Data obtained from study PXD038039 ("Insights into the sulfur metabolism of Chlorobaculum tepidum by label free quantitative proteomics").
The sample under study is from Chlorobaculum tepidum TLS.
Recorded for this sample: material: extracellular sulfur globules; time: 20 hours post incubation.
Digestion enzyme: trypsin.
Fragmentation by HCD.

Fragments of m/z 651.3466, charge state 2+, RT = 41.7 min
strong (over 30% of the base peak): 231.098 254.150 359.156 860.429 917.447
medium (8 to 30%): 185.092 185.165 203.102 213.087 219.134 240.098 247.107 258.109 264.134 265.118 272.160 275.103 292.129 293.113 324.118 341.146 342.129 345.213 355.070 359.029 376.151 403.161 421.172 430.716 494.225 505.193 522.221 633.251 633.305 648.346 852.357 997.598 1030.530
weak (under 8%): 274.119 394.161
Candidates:
1. GTILGPDSVTWR (confidence 90%)
Modified residues: none
Mass error: +0.8 ppm
Cleavages seen: 4 of 11
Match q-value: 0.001
From protein: NADH dehydrogenase I, subunit 4 (ndhD, Q8KEB4)
Species: Chlorobaculum tepidum
Residues the ladder does not order: G1-I3, P6-D7, S8-R12
Assignments:
m/z 254.150: b3-H2O
m/z 272.160: b3
m/z 430.716: y7++
m/z 648.346: y5
m/z 860.429: y7
m/z 917.447: y8
m/z 1030.530: y9